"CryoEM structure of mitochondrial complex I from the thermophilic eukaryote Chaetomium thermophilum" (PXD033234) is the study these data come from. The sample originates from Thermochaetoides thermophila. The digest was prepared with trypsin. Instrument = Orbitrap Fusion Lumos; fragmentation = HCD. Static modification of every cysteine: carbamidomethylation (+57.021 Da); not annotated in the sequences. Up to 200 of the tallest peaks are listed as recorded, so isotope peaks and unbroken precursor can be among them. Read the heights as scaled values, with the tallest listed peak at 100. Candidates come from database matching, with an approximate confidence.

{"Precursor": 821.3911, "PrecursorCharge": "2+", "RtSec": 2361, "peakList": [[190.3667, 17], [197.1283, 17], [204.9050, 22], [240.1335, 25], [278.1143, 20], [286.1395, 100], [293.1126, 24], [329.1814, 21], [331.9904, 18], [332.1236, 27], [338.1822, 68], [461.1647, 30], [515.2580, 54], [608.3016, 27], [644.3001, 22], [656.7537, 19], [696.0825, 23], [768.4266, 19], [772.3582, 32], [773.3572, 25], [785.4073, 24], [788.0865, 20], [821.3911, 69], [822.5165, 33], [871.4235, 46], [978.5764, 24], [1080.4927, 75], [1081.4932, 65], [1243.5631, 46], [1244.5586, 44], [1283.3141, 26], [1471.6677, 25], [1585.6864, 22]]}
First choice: AVDLYGDNIEVDYR (confidence 90%)
Modified residues: none | Chemical formula: C72H108N18O26 | Calculated mass: 1640.7682 Da | Precursor mass error: -0.3 ppm | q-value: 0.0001 | Protein's organism: Chaetomium thermophilum | Observed mass: 1640.768 Da | Order not shown by the fragments: A1-V2, G6-D12, Y13-R14
Assigned peaks:
mz,ion
286.1395,b3+
338.1822,y2+
821.3911,parent++
1080.4927,y9+
1081.4932,y9+ isotope
1243.5631,y10+
1244.5586,y10+ isotope
1471.6677,y12+